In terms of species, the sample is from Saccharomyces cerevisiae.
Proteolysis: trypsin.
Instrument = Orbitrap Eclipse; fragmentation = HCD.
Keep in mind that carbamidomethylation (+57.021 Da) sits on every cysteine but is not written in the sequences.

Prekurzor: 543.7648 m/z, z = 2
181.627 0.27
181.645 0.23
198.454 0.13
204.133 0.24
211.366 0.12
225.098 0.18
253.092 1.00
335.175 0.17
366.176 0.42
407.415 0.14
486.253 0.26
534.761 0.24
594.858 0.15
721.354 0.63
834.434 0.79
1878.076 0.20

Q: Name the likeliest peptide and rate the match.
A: DHLVESAMGK (prob. 99%)

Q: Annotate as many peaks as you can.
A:
y2	204.133
a2	225.098
b2	253.092
y3	335.175
b3	366.176
y9++	486.253
precursor-H2O++	534.761
y7	721.354
y8	834.434

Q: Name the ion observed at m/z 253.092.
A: Peak at m/z 253.092, assigned b2: the first 2 residues (DH), charge 1+.

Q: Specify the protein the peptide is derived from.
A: 3-ketoacyl-CoA thiolase, peroxisomal (POT1, P27796), residues 10 to 19.